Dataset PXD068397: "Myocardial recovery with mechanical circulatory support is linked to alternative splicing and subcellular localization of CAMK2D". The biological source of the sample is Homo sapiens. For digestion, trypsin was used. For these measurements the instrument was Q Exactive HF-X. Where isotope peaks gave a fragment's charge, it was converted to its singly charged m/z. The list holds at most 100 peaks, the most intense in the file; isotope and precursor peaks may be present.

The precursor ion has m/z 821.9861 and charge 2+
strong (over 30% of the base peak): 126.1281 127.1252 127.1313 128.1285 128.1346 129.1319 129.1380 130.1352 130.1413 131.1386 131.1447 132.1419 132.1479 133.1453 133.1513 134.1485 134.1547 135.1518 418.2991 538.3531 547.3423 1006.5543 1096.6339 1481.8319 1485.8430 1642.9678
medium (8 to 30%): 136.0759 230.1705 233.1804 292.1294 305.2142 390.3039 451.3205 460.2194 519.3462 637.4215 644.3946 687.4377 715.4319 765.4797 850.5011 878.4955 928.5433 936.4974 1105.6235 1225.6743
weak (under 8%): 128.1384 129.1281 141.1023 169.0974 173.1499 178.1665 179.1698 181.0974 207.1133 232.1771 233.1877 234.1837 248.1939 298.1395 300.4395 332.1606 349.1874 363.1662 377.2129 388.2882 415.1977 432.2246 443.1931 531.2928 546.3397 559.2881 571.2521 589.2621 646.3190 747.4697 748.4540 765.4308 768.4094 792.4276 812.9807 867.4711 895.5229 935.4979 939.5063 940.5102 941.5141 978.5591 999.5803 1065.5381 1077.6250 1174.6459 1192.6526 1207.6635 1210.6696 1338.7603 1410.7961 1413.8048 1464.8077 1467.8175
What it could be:
- [TMTpro]-LEPAYQVSK[TMTpro] - confident
Modifications: a TMTpro tag on the N-terminus and a TMTpro tag on K9
Elemental formula: C63[13C]14H125N13[15N]4O21
Bond coverage: 8 of 8
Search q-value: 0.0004
From protein: Myosin-binding protein C, cardiac-type (MYBPC3, Q14896)
Position in protein: 369-377
Taxon: Homo sapiens
Precursor neutral mass: 1641.958 Da
Residues the ladder does not order: none
Annotation: reporter ion at 126.1281, reporter ion at 127.1252, reporter ion at 127.1313, reporter ion at 128.1285, reporter ion at 128.1346, reporter ion at 128.1384, reporter ion at 129.1281, reporter ion at 129.1319, reporter ion at 129.1380, reporter ion at 130.1352, reporter ion at 130.1413, reporter ion at 131.1386, reporter ion at 131.1447, reporter ion at 132.1419, reporter ion at 132.1479, reporter ion at 133.1453, reporter ion at 133.1513, reporter ion at 134.1485, reporter ion at 134.1547, reporter ion at 135.1518, imm. Y at 136.0759, int(PA-CO) at 141.1023, int(PA) at 169.0974, int(YQ) at 292.1294, int(EPA) at 298.1395, tag ion at 305.2142, int(PAY) at 332.1606, int(AYQ) at 363.1662, a1 at 390.3039, b1 at 418.2991, y1 at 451.3205, int(PAYQ) at 460.2194, a2 at 519.3462, y2 at 538.3531, b2 at 547.3423, int(PAYQV) at 559.2881, y3 at 637.4215, b3 at 644.3946, int(PAYQVS) at 646.3190, a4 at 687.4377, b4 at 715.4319, y4-H2O at 747.4697, y4-NH3 at 748.4540, y4 at 765.4797, precursor-H2O(2+) at 812.9807, a5 at 850.5011, b5 at 878.4955, y5 at 928.5433, a6 at 978.5591, y6 at 999.5803, b6 at 1006.5543, a7 at 1077.6250, y7 at 1096.6339, b7 at 1105.6235, b8-H2O at 1174.6459, b8 at 1192.6526, y8-H2O at 1207.6635, y8 at 1225.6743, precursor at 1642.9678